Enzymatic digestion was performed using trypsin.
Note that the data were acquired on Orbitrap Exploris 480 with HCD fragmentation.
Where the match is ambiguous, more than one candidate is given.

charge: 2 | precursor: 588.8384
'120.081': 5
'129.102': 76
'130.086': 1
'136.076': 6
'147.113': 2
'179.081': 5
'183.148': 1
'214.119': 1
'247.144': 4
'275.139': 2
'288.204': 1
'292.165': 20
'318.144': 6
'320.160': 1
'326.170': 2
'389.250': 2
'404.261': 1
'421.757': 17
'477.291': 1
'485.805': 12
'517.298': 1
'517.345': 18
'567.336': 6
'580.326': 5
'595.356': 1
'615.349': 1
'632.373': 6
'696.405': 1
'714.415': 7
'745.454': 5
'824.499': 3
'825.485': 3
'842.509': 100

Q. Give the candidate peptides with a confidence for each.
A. [+43.0058]-YKPLDLRTK
Certainty: 0.85

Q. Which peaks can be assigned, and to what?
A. y1-H2O at 129.102, y1-NH3 at 130.086, imm Y at 136.076, y1 at 147.113, a1 at 179.081, b2-NH3 at 318.144, internal-PLD at 326.170, y3 at 404.261, y7^2 at 421.757, y8-NH3^2 at 477.291, y8^2 at 485.805, y4 at 517.345, prec-NH3^2 at 580.326, internal-PLDLR at 595.356, y5-NH3 at 615.349, y5 at 632.373, internal-PLDLRT at 696.405, y6 at 745.454, y7-H2O at 824.499, y7-NH3 at 825.485, y7 at 842.509